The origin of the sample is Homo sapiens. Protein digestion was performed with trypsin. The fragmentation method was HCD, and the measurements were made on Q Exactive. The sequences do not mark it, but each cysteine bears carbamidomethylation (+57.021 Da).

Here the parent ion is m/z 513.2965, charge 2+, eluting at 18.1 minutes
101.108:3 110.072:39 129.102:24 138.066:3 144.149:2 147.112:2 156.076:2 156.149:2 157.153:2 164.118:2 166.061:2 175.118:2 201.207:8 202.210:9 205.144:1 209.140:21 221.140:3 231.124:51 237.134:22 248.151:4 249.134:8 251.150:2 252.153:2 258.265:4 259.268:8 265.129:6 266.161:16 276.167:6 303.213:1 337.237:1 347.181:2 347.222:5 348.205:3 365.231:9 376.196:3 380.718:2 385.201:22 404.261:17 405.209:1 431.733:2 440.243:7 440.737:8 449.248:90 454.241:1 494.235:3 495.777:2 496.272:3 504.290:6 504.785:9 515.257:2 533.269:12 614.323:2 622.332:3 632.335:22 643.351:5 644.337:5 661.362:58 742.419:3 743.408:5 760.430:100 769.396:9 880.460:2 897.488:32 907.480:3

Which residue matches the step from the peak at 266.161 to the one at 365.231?
The distance between the peaks is 99.070, which fits the residue mass of valine (V), 99.068.

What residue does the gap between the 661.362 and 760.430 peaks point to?
Observed difference: 99.068. Matching residue: valine (V). Residue mass: 99.068.

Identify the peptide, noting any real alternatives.
KHVQETRK
Confidence: 99%

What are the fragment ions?
147.112 -> y1, 303.213 -> y2, 404.261 -> y3, 661.362 -> y5, 760.430 -> y6, 380.718 -> y6++, 897.488 -> y7, 449.248 -> y7++, 266.161 -> b2, 365.231 -> b3, 622.332 -> b5, 440.243 -> b7++, 129.102 -> y1-H2O, 643.351 -> y5-H2O, 644.337 -> y5-NH3, 742.419 -> y6-H2O, 743.408 -> y6-NH3, 880.460 -> y7-NH3, 440.737 -> y7-NH3++, 248.151 -> b2-H2O, 249.134 -> b2-NH3, 347.222 -> b3-H2O, 348.205 -> b3-NH3, 431.733 -> b7-NH3++, 101.108 -> a1, 337.237 -> a3, 504.290 -> prec-H2O++, 504.785 -> prec-NH3++, 209.140 -> internal HV-CO, 237.134 -> internal HV, 494.235 -> internal HVQE, 515.257 -> internal QETR, 110.072 -> imm H

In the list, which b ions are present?
b2, b3, b5 and b7.

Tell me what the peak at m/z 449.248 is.
Ion: y7++. m/z: 449.248. Corresponds to the last 7 residues (HVQETRK), charge 2+.